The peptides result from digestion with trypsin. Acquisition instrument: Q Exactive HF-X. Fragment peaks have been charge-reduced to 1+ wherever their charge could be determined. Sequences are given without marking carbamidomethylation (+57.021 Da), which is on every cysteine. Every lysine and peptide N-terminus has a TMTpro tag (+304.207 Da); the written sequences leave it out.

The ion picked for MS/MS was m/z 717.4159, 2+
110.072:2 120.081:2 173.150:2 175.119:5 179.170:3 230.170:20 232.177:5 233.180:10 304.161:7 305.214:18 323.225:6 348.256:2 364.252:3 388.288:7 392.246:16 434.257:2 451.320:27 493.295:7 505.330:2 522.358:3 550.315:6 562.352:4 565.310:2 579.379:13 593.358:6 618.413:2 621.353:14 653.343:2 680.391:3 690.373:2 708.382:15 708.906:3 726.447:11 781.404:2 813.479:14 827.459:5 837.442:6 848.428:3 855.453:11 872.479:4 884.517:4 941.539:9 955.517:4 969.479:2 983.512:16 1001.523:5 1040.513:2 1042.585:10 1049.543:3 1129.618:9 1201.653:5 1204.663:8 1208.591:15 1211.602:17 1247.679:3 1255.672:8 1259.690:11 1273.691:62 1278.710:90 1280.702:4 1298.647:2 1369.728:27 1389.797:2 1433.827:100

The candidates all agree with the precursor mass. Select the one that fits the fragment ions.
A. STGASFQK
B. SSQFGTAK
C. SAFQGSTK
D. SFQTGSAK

Candidate A: STGASFQK. For the b and y ions, the match counts are 14 for A, 6 for B, 4 for C and 5 for D.

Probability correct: 0.99
Matched peaks: 451.320 y(1) | 579.379 y(2) | 726.447 y(3) | 813.479 y(4) | 884.517 y(5) | 941.539 y(6) | 1042.585 y(7) | 392.246 b(1) | 493.295 b(2) | 550.315 b(3) | 621.353 b(4) | 708.382 b(5) | 855.453 b(6) | 983.512 b(7) | 562.352 y(2)-17 | 690.373 b(5)-18 | 837.442 b(6)-18 | 364.252 a(1) | 593.358 a(4) | 680.391 a(5) | 827.459 a(6) | 955.517 a(7) | 708.906 prec-17(2+) | 1433.827 prec | 120.081 immonium F | 305.214 tag ion